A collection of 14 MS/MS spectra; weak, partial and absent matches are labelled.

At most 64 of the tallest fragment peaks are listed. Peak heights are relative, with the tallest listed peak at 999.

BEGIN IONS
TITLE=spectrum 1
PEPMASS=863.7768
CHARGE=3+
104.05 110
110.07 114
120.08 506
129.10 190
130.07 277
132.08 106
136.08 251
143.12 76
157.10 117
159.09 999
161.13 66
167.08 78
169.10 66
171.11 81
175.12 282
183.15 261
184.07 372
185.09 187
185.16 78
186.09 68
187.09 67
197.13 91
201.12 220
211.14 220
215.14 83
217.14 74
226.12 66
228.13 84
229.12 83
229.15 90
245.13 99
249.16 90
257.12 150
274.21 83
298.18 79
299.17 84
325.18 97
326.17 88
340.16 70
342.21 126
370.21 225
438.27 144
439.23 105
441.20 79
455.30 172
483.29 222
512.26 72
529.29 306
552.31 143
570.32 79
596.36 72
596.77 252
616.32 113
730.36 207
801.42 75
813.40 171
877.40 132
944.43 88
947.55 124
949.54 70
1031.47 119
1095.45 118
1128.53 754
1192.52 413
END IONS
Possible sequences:
1) LGGAAILSPIFGWLPSMM[Oxidation]NSPAWR with an M+1 precursor	probable, 95%
Fragment ions: imm(M) (104.05), imm(F) (120.08), a_2 (143.12), int(SP-CO) (157.10), imm(W) (159.09), int(SP-H2O) (167.08), int(PA) (169.10), b_2 (171.11), y_1 (175.12), int(PI-CO) (183.15), int(SP) (185.09), int(GGA) (186.09), int(LS) (201.12), int(PI) (211.14), b_3 (228.13), int(GGAA) (257.12), int(LSP) (298.18), b_4 (299.17), a_5 (342.21), b_5 (370.21), a_6 (455.30), b_6 (483.29), y_4-NH3 (512.26), y_4 (529.29), y_10(2+) (596.77), y_5 (616.32), y_6 (730.36), y_7-CH4SO (813.40), y_7 (877.40), y_8-CH4SO (944.43), y_9-CH4SO (1031.47), y_10-CH4SO (1128.53), y_10 (1192.52)

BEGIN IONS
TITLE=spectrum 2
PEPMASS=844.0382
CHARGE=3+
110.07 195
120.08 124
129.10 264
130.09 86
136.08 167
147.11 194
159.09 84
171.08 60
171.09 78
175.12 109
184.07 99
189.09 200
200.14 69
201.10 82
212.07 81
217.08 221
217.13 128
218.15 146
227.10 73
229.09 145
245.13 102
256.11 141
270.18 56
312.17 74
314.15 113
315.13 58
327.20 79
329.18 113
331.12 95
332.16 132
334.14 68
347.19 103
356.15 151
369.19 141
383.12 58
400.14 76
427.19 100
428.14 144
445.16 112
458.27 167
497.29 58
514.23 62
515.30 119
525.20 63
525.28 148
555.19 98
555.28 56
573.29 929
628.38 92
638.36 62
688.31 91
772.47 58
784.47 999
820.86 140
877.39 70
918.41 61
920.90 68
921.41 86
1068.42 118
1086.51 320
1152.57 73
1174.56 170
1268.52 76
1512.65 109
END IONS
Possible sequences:
1) SENNPFSIGAEC[Carbamidomethyl]HPAMVDPEEAK with an M+1 precursor	confident, 98%
Fragment ions: imm(H) (110.07), imm(F) (120.08), y_1-H2O (129.10), y_1-NH3 (130.09), y_1 (147.11), a_2 (189.09), y_2-H2O (200.14), int(NN-CO) (201.10), b_2 (217.08), int(PF-CO) (217.13), y_2 (218.15), int(PE) (227.10), int(NN) (229.09), int(PF) (245.13), int(PFS-H2O) (314.15), y_3-H2O (329.18), b_3 (331.12), int(PFS) (332.16), y_3 (347.19), int(PEE) (356.15), b_4-NH3 (428.14), b_4 (445.16), int(PAMVD) (514.23), b_5-NH3 (525.20), y_5-H2O (555.28), y_5 (573.29), y_6 (688.31), y_15(2+) (820.86), y_16(2+) (877.39), y_8 (918.41), b_17(2+) (921.41), y_10 (1086.51), y_13 (1512.65)

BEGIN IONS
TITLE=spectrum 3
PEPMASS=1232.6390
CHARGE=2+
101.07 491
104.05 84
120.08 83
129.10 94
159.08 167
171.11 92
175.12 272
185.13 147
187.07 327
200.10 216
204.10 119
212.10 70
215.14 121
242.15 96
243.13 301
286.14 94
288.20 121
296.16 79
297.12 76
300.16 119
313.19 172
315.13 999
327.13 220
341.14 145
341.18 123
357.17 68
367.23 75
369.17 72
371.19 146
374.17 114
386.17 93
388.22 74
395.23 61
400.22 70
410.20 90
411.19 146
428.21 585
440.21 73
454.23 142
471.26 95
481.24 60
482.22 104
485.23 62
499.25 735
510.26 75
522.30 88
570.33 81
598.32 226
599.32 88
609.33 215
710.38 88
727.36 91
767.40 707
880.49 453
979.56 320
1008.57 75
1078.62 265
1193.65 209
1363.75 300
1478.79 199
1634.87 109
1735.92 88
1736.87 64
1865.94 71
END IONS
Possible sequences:
1) DAQLAVETGVDGLDVVIGTSSFLR with an M+2 precursor	confident, 99%
Fragment ions: imm(Q) (101.07), imm(F) (120.08), a_2 (159.08), int(AV) (171.11), y_1 (175.12), int(LA) (185.13), b_2 (187.07), int(AQ) (200.10), int(QL) (242.15), int(DGL) (286.14), y_2 (288.20), b_3-H2O (297.12), int(AVE) (300.16), int(AQL) (313.19), b_3 (315.13), a_4 (400.22), b_4-H2O (410.20), b_4-NH3 (411.19), b_4 (428.21), a_5 (471.26), b_5-H2O (481.24), b_5 (499.25), y_4 (522.30), b_6 (598.32), y_5 (609.33), y_6 (710.38), b_7 (727.36), y_7 (767.40), y_8 (880.49), y_9 (979.56), y_10 (1078.62), y_11 (1193.65), y_13 (1363.75), y_14 (1478.79), y_16 (1634.87), y_17 (1735.92)

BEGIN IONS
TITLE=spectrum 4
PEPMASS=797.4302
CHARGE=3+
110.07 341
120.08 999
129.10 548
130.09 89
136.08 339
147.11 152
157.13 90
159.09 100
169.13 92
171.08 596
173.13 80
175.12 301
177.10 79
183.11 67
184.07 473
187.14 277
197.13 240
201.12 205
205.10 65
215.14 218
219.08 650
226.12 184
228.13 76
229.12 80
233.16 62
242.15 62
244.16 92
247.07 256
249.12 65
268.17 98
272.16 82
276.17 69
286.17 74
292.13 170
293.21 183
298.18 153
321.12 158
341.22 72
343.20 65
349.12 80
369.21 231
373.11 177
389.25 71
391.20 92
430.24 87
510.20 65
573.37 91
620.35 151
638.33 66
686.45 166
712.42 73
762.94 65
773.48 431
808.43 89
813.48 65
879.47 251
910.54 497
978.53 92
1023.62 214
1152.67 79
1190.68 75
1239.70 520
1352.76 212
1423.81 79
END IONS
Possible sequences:
1) DMSGFITLTAISEIHSLALLTR with an M+1 precursor	confident, 99%
Fragment ions: imm(H) (110.07), imm(F) (120.08), int(IS-CO) (173.13), y_1 (175.12), int(GF-CO) (177.10), int(IS-H2O) (183.11), int(IT-CO) (187.14), int(IT-H2O) (197.13), int(IS) (201.12), int(GF) (205.10), int(IT) (215.14), a_2 (219.08), b_2 (247.07), int(LTA-H2O) (268.17), int(AIS) (272.16), y_2 (276.17), int(LTA) (286.17), int(SGF) (292.13), b_4-H2O (373.11), y_3 (389.25), y_5 (573.37), y_11(2+) (620.35), y_6 (686.45), y_13(2+) (712.42), y_14(2+) (762.94), y_7 (773.48), y_8 (910.54), y_9 (1023.62), y_10 (1152.67), y_11 (1239.70), y_13 (1423.81)

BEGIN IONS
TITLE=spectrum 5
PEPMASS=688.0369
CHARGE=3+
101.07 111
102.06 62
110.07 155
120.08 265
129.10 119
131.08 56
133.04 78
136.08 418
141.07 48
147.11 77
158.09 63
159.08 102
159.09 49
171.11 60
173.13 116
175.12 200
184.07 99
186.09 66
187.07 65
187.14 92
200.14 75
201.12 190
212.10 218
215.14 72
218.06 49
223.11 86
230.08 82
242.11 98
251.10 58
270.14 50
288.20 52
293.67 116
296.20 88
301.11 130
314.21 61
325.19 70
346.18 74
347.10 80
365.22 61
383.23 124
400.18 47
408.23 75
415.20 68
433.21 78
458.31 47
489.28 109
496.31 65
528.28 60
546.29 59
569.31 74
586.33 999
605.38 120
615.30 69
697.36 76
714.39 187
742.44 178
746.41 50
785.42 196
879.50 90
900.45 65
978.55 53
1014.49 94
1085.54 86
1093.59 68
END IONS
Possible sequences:
1) YSLSLLSIVANDAQPSNIR with an M+1 precursor	confident, 99%
Fragment ions: imm(Q) (101.07), imm(Y) (136.08), y_1-NH3 (158.09), int(DA-CO) (159.08), int(VA) (171.11), int(SL-CO) (173.13), y_1 (175.12), int(AN) (186.09), int(DA) (187.07), int(SL) (201.12), a_2 (223.11), int(ND) (230.08), b_2 (251.10), y_2 (288.20), y_5(2+) (293.67), int(LSL-H2O) (296.20), int(AND) (301.11), int(LSL) (314.21), b_3-H2O (346.18), int(VAND) (400.18), b_4-H2O (433.21), y_4 (489.28), b_5-H2O (546.29), y_5-NH3 (569.31), y_5 (586.33), y_6-NH3 (697.36), y_6 (714.39), b_7-H2O (746.41), y_7 (785.42), y_8 (900.45), y_9 (1014.49), y_10 (1085.54)

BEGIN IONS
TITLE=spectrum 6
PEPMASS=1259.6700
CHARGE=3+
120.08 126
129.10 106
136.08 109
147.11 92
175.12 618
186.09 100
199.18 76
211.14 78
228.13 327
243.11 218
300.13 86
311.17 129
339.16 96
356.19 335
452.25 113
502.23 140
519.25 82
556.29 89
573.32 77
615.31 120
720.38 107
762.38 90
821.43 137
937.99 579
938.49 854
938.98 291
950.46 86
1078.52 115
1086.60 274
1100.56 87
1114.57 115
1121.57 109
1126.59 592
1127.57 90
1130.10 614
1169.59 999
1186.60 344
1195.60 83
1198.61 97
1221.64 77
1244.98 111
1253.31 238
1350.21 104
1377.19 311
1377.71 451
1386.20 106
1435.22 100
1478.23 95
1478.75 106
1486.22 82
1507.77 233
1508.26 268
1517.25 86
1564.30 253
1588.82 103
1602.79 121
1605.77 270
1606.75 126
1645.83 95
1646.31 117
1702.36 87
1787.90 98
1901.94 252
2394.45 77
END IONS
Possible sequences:
1) INAGLYIFN[Deamidated]PSVIDRVELRPTSIEQETFPAMVR	possible, 55%
2) INAGLYIFNPSVIDRVELRPTSIEQETFPAMVR with an M+1 precursor	unlikely, 35%
A deamidated peptide is hard to tell from a heavier isotope of the unmodified one.
Fragment ions (first sequence): imm(F) (120.08), imm(Y) (136.08), y_1 (175.12), int(NA) (186.09), b_2 (228.13), int(NAG) (243.11), b_4-NH3 (339.16), b_4 (356.19), b_5-NH3 (452.25), y_5-NH3 (556.29), y_5 (573.32), b_6-NH3 (615.31), y_6 (720.38), y_7 (821.43), y_16(2+) (937.99), y_16(2+) isotope (938.49), y_8 (950.46), y_9 (1078.52), b_19(2+) (1086.60), y_19-NH3(2+) (1121.57), b_20-NH3(2+) (1126.59), y_19(2+) (1130.10), b_24(2+) (1350.21), y_24-NH3(2+) (1377.19), b_26(2+) (1478.75), y_26-H2O(2+) (1507.77), y_26-NH3(2+) (1508.26), y_27-H2O(2+) (1564.30), y_14 (1605.77), y_28-H2O(2+) (1645.83), y_28-NH3(2+) (1646.31), y_29-H2O(2+) (1702.36)

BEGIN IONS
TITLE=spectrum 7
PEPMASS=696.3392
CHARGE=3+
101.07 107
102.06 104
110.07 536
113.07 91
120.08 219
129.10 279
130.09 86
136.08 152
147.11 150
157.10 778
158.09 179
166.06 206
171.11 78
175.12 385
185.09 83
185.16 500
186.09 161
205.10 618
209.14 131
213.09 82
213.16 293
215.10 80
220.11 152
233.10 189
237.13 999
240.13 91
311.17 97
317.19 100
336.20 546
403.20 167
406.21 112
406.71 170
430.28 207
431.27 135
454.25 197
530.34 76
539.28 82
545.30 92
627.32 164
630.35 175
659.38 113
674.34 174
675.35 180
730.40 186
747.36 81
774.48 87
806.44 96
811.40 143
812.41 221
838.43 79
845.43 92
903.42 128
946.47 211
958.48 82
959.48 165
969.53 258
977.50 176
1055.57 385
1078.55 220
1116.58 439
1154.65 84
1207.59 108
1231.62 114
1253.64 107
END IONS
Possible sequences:
1) TMETLQEHGITDYIHAAR with an M+1 precursor	confident, 99%
Fragment ions: imm(Q) (101.07), imm(E) (102.06), imm(H) (110.07), imm(Y) (136.08), y_1-NH3 (158.09), y_1 (175.12), a_2 (205.10), b_2 (233.10), y_3 (317.19), y_4 (454.25), y_11(2+) (627.32), y_6 (730.40), y_13-NH3(2+) (747.36), y_14(2+) (812.41), y_7 (845.43), y_8 (946.47), y_10 (1116.58), y_11 (1253.64)

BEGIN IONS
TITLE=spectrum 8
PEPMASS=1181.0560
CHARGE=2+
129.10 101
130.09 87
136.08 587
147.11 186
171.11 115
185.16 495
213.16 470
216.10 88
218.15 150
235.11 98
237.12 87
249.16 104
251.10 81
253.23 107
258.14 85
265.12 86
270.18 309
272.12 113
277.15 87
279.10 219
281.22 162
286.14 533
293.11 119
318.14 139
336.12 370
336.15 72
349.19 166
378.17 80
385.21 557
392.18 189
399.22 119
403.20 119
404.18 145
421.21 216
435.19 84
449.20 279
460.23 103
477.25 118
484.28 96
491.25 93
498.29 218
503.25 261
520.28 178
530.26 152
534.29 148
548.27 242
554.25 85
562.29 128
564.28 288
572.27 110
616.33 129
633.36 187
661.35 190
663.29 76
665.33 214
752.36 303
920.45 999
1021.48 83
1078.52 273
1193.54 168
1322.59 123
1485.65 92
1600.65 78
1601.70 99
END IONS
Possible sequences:
1) VLYDGLVDYEDGTPASTSQMAK with an M+1 precursor	confident, 99%
Fragment ions: y_1-H2O (129.10), y_1-NH3 (130.09), imm(Y) (136.08), y_1 (147.11), int(GL) (171.11), a_2 (185.16), b_2 (213.16), int(SQ) (216.10), y_2 (218.15), int(LY-CO) (249.16), int(YD-CO) (251.10), int(YE-CO) (265.12), int(GLV) (270.18), int(LY) (277.15), int(YD) (279.10), int(DGL) (286.14), int(YE) (293.11), int(YDG) (336.12), y_3 (349.19), int(VDY) (378.17), int(DGLV) (385.21), int(LYD) (392.18), int(LYDG) (449.20), y_4-NH3 (460.23), y_4 (477.25), b_4 (491.25), a_5 (520.28), b_5-H2O (530.26), b_5 (548.27), y_5 (564.28), int(PASTSQ) (572.27), a_6 (633.36), b_6 (661.35), y_6 (665.33), y_7 (752.36), y_9 (920.45), y_10 (1021.48), y_11 (1078.52), y_12 (1193.54), y_13 (1322.59), y_14 (1485.65)

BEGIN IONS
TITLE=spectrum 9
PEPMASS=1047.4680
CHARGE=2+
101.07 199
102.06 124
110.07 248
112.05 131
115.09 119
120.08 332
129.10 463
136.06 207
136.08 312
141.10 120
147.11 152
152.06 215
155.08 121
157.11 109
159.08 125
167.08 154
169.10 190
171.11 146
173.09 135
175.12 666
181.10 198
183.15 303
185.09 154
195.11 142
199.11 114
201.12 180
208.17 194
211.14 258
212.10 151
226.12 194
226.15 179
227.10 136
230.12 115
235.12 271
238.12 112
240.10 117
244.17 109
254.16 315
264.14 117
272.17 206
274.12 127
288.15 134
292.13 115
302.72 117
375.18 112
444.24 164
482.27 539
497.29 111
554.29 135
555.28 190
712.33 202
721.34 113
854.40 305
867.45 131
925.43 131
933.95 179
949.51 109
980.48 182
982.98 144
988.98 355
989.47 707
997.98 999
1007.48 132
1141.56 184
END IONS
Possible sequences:
1) RPLDESSS[Phospho]PSRNDQPEAK with an M+1 precursor	possible, 55%
2) RPLDES[Phospho]SSPSRNDQPEAK with an M+1 precursor	unlikely, 15%
3) RPLDESS[Phospho]SPSRNDQPEAK with an M+1 precursor	unlikely, 10%
4) other	unlikely, 20%
The fragments leave the site open.
Fragment ions (first sequence): imm(Q) (101.07), imm(E) (102.06), y_1-H2O (129.10), y_1 (147.11), y_2-NH3 (201.12), b_2 (254.16), y_4 (444.24), b_4 (482.27), y_5-H2O (554.29), y_5-NH3 (555.28), b_13-H3PO4(2+) (712.33), b_8-H3PO4 (854.40), precursor-H3PO4(2+) (997.98), y_10 (1141.56)

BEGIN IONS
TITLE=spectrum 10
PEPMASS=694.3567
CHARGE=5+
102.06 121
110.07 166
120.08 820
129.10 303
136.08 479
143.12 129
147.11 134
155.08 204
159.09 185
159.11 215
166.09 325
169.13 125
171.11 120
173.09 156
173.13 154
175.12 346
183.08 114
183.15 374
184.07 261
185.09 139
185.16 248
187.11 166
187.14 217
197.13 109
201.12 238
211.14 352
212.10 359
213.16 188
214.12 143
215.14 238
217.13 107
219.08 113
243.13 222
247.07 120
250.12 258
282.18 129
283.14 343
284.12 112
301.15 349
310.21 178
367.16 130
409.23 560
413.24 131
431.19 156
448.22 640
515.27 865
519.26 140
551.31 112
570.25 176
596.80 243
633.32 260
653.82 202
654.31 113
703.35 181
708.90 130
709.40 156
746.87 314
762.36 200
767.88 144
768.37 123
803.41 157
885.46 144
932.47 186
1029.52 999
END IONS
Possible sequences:
1) EATTNATAIAHALEASPLVISVNYPGLESHPHR with an M+1 precursor	likely, 75%
2) EATTN[Deamidated]ATAIAHALEASPLVISVNYPGLESHPHR	unlikely, 15%
A deamidated peptide is hard to tell from a heavier isotope of the unmodified one.
Fragment ions (first sequence): a_1 (102.06), imm(H) (110.07), imm(Y) (136.08), a_2 (173.09), y_1 (175.12), b_2-H2O (183.08), int(SVN-H2O) (283.14), b_3-H2O (284.12), int(SVN) (301.15), int(PLV) (310.21), y_3 (409.23), y_9(2+) (515.27), b_6-H2O (570.25), y_10(2+) (596.80), y_5 (633.32), y_11(2+) (653.82), y_12(2+) (703.35), y_13(2+) (746.87), y_6 (762.36), b_16-H2O(2+) (767.88), b_16-NH3(2+) (768.37), y_14(2+) (803.41), y_8 (932.47), y_9 (1029.52)

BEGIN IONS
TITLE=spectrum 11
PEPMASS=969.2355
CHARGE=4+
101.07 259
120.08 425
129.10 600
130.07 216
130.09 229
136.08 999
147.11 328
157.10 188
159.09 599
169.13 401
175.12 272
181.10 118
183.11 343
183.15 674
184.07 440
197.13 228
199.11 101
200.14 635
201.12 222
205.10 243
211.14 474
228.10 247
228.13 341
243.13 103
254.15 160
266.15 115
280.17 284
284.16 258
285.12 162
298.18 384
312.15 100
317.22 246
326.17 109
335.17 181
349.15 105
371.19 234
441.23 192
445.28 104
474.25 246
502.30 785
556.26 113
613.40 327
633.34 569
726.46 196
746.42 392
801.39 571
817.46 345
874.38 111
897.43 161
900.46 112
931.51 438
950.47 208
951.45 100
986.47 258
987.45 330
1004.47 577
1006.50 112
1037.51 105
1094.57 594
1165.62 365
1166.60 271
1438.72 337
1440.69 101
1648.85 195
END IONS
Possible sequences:
1) TMSNTELNLPVSSASYGSASILPISWAYNALMGGAGLK with an M+2 precursor	probable, 90%
Fragment ions: y_1-H2O (129.10), y_1-NH3 (130.09), imm(Y) (136.08), y_1 (147.11), imm(W) (159.09), int(PV-CO) (169.13), int(SI-H2O) (183.11), int(LP-CO) (183.15), int(PV) (197.13), int(LN-CO) (200.14), int(SI) (201.12), a_2 (205.10), int(LP) (211.14), int(LN) (228.13), int(EL) (243.13), int(PVS-H2O) (266.15), int(PIS-H2O) (280.17), int(PVS) (284.16), int(PIS) (298.18), y_3 (317.22), int(AYN) (349.15), int(PVSS) (371.19), y_5 (445.28), y_6 (502.30), y_7 (633.34), y_8 (746.42), y_9 (817.46), y_10 (931.51), b_9-H2O (986.47), b_9-NH3 (987.45), b_9 (1004.47), y_11 (1094.57), y_12 (1165.62), y_14 (1438.72), y_16 (1648.85)

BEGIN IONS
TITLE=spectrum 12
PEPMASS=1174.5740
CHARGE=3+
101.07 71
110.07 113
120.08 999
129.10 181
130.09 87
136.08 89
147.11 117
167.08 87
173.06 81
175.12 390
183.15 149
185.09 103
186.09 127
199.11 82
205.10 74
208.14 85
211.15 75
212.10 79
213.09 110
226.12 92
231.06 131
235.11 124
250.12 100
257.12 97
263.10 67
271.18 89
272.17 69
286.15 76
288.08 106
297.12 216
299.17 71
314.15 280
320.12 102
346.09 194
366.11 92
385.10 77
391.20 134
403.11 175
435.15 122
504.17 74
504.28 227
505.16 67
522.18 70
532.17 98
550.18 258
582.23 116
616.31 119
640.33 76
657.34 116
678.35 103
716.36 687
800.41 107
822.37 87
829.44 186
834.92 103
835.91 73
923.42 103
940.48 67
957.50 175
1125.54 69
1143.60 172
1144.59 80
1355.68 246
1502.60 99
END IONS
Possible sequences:
1) TT[Phospho]PSFGAGVLASQQPLPTSPFPDSVQLPDITDR with an M+2 precursor	unlikely, 35%
2) TTPSFGAGVLASQQPLPTS[Phospho]PFPDSVQLPDITDR with an M+2 precursor	unlikely, 35%
3) T[Phospho]TPSFGAGVLASQQPLPTSPFPDSVQLPDITDR with an M+2 precursor	unlikely, 10%
4) other	unlikely, 20%
The fragments leave the site open.
Fragment ions (first sequence): imm(Q) (101.07), imm(F) (120.08), y_1 (175.12), int(PL-CO) (183.15), b_2-H3PO4 (185.09), int(GAG) (186.09), int(PT) (199.11), int(FG) (205.10), int(PL) (211.15), int(PD) (213.09), int(QP) (226.12), int(SF) (235.11), int(QQ) (257.12), int(T[Phospho]PS) (366.11), y_3 (391.20), y_4 (504.28), int(PDSVQL) (640.33), y_12(2+) (678.35), y_6 (716.36), y_14(2+) (800.41), y_7 (829.44), y_15-H2O(2+) (834.92), y_8-NH3 (940.48), y_8 (957.50), y_10 (1143.60), y_12 (1355.68)

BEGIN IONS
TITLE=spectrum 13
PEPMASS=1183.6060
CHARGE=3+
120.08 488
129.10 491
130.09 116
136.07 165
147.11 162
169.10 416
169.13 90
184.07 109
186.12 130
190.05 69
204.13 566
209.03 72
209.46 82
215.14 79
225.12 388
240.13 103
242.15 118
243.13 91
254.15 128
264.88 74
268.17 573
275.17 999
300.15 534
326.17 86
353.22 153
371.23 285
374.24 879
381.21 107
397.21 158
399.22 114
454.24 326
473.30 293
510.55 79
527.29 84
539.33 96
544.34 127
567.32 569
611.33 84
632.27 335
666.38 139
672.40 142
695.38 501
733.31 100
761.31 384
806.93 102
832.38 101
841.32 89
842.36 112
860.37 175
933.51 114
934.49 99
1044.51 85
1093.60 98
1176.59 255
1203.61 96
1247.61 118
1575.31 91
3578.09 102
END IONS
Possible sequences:
1) ELGVPAVWLQPGTFNDEVLAYANENFQAVVAGK with an M+2 precursor	probable, 85%
2) ELGVPAVWLQPGTFN[Deamidated]DEVLAYANENFQAVVAGK with an M+1 precursor	unlikely, 5%
A deamidated peptide is hard to tell from a heavier isotope of the unmodified one.
Fragment ions (first sequence): imm(F) (120.08), y_1-H2O (129.10), y_1-NH3 (130.09), imm(Y) (136.07), y_1 (147.11), int(PA) (169.10), y_2-H2O (186.12), y_2 (204.13), a_2 (215.14), b_2-H2O (225.12), int(LQ) (242.15), b_2 (243.13), int(GVP) (254.15), int(VPA) (268.17), y_3 (275.17), b_3 (300.15), a_4 (371.23), y_4 (374.24), b_4-H2O (381.21), b_4 (399.22), y_5 (473.30), int(VWLQ) (527.29), y_6 (544.34), b_6 (567.32), int(PGTFND) (632.27), b_7 (666.38), y_7 (672.40), int(PAVWLQ) (695.38), y_9 (933.51), b_10 (1093.60), y_11 (1176.59)

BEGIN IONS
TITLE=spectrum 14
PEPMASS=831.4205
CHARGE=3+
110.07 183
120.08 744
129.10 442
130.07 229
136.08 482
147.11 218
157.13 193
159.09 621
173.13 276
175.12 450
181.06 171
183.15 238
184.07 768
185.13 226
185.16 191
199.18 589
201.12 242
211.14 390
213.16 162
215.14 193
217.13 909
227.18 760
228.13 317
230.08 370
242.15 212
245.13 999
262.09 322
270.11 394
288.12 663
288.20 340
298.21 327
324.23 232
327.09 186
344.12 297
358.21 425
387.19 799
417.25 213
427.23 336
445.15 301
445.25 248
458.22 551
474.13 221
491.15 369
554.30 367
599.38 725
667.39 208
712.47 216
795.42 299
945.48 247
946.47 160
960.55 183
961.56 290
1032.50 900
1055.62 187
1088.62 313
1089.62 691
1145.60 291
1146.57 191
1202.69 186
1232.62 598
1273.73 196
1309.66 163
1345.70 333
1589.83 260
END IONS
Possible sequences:
1) DNNM[Oxidation]LLAIPFLSISDYLHELR with an M+2 precursor	probable, 90%
Fragment ions: imm(H) (110.07), imm(F) (120.08), imm(Y) (136.08), y_1 (175.12), b_2 (230.08), y_2 (288.20), int(LLA) (298.21), b_3-NH3 (327.09), b_3 (344.12), int(IPF) (358.21), y_3 (417.25), int(M[Oxidation]LLA) (445.25), b_4-NH3 (474.13), b_4 (491.15), y_4 (554.30), y_5 (667.39), y_13(2+) (795.42), y_7 (945.48), y_8 (1032.50), y_9 (1145.60), y_10 (1232.62), y_13 (1589.83)

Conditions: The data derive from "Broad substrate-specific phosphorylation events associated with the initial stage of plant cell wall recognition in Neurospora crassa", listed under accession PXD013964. Sample species: Neurospora crassa. Enzyme used for proteolysis: trypsin. Recorded on Q Exactive.